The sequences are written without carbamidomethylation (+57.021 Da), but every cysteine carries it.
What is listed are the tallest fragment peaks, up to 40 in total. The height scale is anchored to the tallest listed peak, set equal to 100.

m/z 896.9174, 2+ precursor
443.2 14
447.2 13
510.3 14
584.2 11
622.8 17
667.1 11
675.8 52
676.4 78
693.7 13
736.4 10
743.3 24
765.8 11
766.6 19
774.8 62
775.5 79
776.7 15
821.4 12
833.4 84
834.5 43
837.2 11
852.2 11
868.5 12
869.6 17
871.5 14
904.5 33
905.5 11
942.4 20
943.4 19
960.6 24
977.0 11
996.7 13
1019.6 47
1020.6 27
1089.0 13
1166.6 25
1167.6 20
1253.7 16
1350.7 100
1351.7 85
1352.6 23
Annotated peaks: 510.3 is y4+ | 736.4 is y6+ +PE | 833.4 is y7+ +P | 904.5 is y8+ +A | 1019.6 is y9+ +D | 1166.6 is y10+ +F | 1253.7 is y11+ +S | 1350.7 is y12+ +P | 675.8 is y12++ | 774.8 is y14++ +PT | 443.2 is b4+ | 960.6 is b9+ | 667.1 is y12-H2O++ | 871.5 is b8-H2O+ | 942.4 is b9-H2O+ | 834.5 is y7+ iso1 | 905.5 is y8+ iso1 | 1020.6 is y9+ iso1 | 1167.6 is y10+ iso1 | 1351.7 is y12+ iso1
Sequence: EDPTPSFDAPPEYLSK
Confidence in the match: near certain, 99%
PTMs: none
Theoretical neutral mass: 1791.8203 Da
Share of listed intensity explained: 63%
Protein: Regulatory subunit of protein kinase a-like protein (TCDM_02777, V5DLV2)
Measured neutral mass: 1791.820 Da
Stretches of unproven order: E1-D2, P3-T4, P11-E12, Y13-K16

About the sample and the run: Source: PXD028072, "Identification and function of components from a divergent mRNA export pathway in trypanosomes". Organism: Trypanosoma cruzi Dm28c. Recorded for this sample: strain: Dm28c; genotype: wild type. Proteins were digested with trypsin. Source instrument: LTQ Orbitrap XL ETD. Fragment tolerance: 0.5 m/z.